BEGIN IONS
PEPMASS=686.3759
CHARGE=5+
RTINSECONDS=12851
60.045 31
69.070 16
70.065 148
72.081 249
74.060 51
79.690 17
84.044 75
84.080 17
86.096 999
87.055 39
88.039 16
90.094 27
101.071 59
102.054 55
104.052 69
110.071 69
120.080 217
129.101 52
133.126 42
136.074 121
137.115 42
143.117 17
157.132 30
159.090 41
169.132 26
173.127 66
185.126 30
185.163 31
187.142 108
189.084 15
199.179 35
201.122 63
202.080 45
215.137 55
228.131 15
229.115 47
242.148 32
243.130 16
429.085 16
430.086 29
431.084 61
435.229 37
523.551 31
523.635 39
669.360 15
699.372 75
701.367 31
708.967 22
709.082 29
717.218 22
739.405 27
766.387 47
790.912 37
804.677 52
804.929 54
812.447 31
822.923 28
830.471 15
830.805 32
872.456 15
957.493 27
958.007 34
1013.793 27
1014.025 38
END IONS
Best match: LRETQAINSSLSTLGLVIMALSNKESHVPYR
Confidence in the match: toss-up
Precursor neutral mass: 3426.843 Da
What each peak is: immonium L/I at 86.096, immonium V at 72.081, immonium P at 70.065, immonium Y at 136.074, TL-CO internal at 187.142, b(6) at 699.372, immonium E-H2O at 84.044, immonium H at 110.071, immonium M at 104.052, SL-CO internal at 173.127, SL internal at 201.122, immonium Q at 101.071, immonium E at 102.054, TL internal at 215.137, immonium T at 74.060, y(13)++ at 766.387, NS internal at 202.080, immonium N at 87.055, y(3) at 435.229, b(7) at 812.447, b(13)++ at 701.367, immonium S at 60.045, AI-CO internal at 157.132, AI internal at 185.126, y(14)++ at 822.923, y(17)++ at 957.493, immonium K-NH3 at 84.080, ST internal at 189.084, IN internal at 228.131, y(15)++ at 872.456

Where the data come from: Sample source (organism): Homo sapiens. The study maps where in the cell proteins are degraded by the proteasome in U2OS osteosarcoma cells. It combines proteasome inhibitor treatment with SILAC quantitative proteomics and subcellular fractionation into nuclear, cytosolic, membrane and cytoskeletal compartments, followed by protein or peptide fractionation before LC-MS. Sample conditions: strain: U2OS; material: cells; method: SILAC labelling, Q Exactive. Cleaved with trypsin. Dissociation method: HCD.